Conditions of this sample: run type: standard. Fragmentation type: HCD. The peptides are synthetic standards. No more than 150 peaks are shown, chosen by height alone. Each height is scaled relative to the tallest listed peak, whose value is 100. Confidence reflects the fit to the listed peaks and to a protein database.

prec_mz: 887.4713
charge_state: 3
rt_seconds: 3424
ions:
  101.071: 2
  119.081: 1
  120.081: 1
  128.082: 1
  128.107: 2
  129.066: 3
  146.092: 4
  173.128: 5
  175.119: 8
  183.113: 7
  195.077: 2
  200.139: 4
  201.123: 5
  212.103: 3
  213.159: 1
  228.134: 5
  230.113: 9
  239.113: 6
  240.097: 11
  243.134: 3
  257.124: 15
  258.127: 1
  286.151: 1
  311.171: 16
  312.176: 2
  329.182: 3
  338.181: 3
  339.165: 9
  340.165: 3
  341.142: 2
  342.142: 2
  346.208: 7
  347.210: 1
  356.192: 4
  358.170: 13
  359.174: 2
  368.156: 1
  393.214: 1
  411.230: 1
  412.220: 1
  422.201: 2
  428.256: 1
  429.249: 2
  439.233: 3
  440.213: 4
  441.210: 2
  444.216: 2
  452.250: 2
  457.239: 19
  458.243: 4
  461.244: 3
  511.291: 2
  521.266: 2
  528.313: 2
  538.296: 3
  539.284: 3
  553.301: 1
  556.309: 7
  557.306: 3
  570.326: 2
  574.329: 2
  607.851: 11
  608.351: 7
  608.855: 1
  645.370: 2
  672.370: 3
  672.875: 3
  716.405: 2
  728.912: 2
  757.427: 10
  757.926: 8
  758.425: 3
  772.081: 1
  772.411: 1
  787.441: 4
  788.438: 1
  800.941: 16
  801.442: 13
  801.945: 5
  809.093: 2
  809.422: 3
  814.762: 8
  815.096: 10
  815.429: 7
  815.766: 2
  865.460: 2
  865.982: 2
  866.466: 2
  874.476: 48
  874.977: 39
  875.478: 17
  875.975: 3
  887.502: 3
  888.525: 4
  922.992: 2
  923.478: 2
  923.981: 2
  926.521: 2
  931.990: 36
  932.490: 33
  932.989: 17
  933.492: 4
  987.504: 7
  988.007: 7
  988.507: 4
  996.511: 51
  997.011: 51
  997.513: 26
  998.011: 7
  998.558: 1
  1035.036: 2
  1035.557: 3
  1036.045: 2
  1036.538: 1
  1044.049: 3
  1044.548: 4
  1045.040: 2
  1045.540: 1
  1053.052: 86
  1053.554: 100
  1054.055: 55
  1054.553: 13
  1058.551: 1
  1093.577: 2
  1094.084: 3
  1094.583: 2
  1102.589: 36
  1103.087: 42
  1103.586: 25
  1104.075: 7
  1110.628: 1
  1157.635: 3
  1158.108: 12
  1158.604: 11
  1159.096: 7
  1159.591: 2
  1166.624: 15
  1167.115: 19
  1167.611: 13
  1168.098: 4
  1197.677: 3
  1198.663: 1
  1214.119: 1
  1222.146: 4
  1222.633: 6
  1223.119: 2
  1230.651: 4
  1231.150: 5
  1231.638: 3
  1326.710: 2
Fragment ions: 1053.554: y20²⁺ iso1 | 1053.052: y20²⁺ | 1054.055: y20²⁺ iso2 | 997.011: y19²⁺ iso1 | 996.511: y19²⁺ | 874.476: y17²⁺ | 1103.087: y21²⁺ iso1 | 874.977: y17²⁺ iso1 | 931.990: y18²⁺ | 1102.589: y21²⁺ | 932.490: y18²⁺ iso1 | 997.513: y19²⁺ iso2 | 1103.586: y21²⁺ iso2 | 457.239: b4 | 1167.115: y22²⁺ iso1 | 875.478: y17²⁺ iso2 | 932.989: y18²⁺ iso2 | 311.171: b3-H2O | 800.941: y16²⁺ | 257.124: internal QQ | 1166.624: y22²⁺ | 358.170: internal TQQ | 801.442: y16²⁺ iso1 | 1054.553: y20²⁺ iso3 | 1167.611: y22²⁺ iso2 | 1158.108: y22-NH3²⁺ | 607.851: y12²⁺ | 1158.604: y22-NH3²⁺ iso1 | 757.427: y15²⁺ | 230.113: internal TQ | 757.926: y15²⁺ iso1 | 175.119: y1 | 608.351: y12²⁺ iso1 | 988.007: y19-H2O²⁺ iso1 | 183.113: b2-H2O | 556.309: b5 | 1159.096: y22-NH3²⁺ iso2 | 998.011: y19²⁺ iso3 | 987.504: y19-H2O²⁺ | 801.945: y16²⁺ iso2 | 173.128: a2 | 1231.150: y23²⁺ iso1 | 201.123: b2 | 228.134: internal QV | 933.492: y18²⁺ iso3 | 356.192: internal QQV | 200.139: internal QV-CO | 1222.146: y23-NH3²⁺ | 988.507: y19-H2O²⁺ iso2 | 787.441: y8 | 1044.548: b20²⁺ iso1 | 458.243: b4 iso1 | 440.213: b4-NH3 | 1230.651: y23²⁺ | 1044.049: b20²⁺ | 875.975: y17²⁺ iso3 | 329.182: b3 | 539.284: b5-NH3 | 461.244: y4 | 212.103: internal TQ-H2O | 439.233: b4-H2O | 758.425: y15²⁺ iso2 | 538.296: b5-H2O | 672.875: y13²⁺ iso1 | 672.370: y13²⁺ | 1197.677: y12-NH3 | 1094.084: y21-H2O²⁺ iso1 | 243.134: internal LE | 716.405: y7 | 645.370: y6 | 865.460: y17-H2O²⁺ | 923.478: y18-NH3²⁺ | 1094.583: y21-H2O²⁺ iso2 | 528.313: a5 | 1093.577: y21-H2O²⁺ | 429.249: a4 | 728.912: y14²⁺ | 922.992: y18-H2O²⁺ | 574.329: y5 | 312.176: b3-H2O iso1 | 923.981: y18-NH3²⁺ iso1 | 1159.591: y22-NH3²⁺ iso3 | 359.174: internal TQQ iso1 | 926.521: y9-NH3 | 101.071: immonium Q | 1035.036: b20-H2O²⁺ | 1326.710: y13-NH3 | 444.216: y4-NH3 | 286.151: y2-NH3 | 120.081: immonium F | 608.855: y12²⁺ iso2 | 1110.628: y11-NH3 | 258.127: internal QQ iso1 | 788.438: y8 iso1 | 213.159: internal VL
Best hit: VTQQVLEDFSGLESLARAAALGTQR [almost certain, 99%]
Elemental formula: C114H190N34O39
Theoretical neutral mass: 2659.3929 Da
Observed mass: 2659.392 Da
Stretches of unproven order: V1-T2, S14-R17, G22-Q24